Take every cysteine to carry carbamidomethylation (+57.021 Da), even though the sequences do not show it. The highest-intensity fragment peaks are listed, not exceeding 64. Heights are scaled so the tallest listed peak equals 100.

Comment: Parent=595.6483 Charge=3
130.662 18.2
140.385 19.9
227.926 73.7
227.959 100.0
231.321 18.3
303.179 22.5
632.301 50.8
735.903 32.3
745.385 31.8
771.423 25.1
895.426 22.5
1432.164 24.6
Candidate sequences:
1. ENAELRAQKLEAEQR - very likely
Formula: C73H125N25O27
Precursor mass error: +3.0 ppm
Explained intensity: 42%
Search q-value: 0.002
From protein: Plasmalemma vesicle-associated protein isoform X1 (Plvap, A0AAX6QDD2)
Position in protein: 304-318
Observed mass: 1783.923 Da
Stretches of unproven order: E1-N2, E4-K9, E11-E13, Q14-R15
Peak annotations:
130.662 18.2 "?"
140.385 19.9 "?"
227.926 73.7 "?"
227.959 100.0 "?"
231.321 18.3 "?"
303.179 22.5 "y2"
632.301 50.8 "y5"
735.903 32.3 "y12++"
745.385 31.8 "y6"
771.423 25.1 "y13++"
895.426 22.5 "b8-NH3"
1432.164 24.6 "?"

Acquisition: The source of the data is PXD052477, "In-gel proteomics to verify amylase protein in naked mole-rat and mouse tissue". Species in the dataset: Mus musculus and Heterocephalus glaber. Recorded for this sample: extract: in-gel tryptic digest. Protein cleavage by trypsin. Fragmentation by HCD; spectra measured on Orbitrap Exploris 480.